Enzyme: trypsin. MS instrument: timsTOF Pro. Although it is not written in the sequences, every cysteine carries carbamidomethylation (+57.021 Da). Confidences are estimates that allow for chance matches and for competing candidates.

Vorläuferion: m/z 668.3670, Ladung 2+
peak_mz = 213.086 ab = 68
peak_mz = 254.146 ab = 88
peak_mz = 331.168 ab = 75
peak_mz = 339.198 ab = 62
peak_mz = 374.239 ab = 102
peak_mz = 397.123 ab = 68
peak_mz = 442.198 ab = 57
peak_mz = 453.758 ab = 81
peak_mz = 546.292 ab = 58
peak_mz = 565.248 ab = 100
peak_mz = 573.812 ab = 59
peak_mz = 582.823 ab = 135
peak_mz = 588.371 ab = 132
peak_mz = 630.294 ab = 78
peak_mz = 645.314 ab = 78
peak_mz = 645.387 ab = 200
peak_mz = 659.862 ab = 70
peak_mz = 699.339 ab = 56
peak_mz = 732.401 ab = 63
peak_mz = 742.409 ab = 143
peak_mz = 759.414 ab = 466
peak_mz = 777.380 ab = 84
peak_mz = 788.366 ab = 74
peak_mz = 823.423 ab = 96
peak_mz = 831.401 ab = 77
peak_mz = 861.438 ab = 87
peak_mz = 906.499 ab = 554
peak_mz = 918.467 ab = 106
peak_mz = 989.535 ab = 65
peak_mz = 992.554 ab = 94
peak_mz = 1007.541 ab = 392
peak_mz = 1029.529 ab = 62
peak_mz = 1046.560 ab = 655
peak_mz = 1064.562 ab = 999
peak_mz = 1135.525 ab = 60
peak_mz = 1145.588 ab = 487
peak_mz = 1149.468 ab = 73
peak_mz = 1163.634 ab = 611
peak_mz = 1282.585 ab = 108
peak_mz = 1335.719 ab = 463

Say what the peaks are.
374.239: y_4, 588.371: y_6, 645.387: y_7, 906.499: y_9, 453.758: y_9^2+, 1007.541: y_10, 1064.562: y_11, 1163.634: y_12, 742.409: y_8-NH3, 989.535: y_10-H2O, 1046.560: y_11-H2O, 573.812: y_12-NH3^2+, 254.146: b_3-H2O, 831.401: b_9-H2O, 659.862: prec-NH3^2+, 1335.719: prec

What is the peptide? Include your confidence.
* TAVGTFNGTLAGVK (99%)

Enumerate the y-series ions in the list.
y4, y6, y7, y9, y10, y11 and y12.

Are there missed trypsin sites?
No site was missed.

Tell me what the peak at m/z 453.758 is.
The identity of the m/z 453.758 peak is y_9^2+: the last 9 residues (FNGTLAGVK), charge 2+.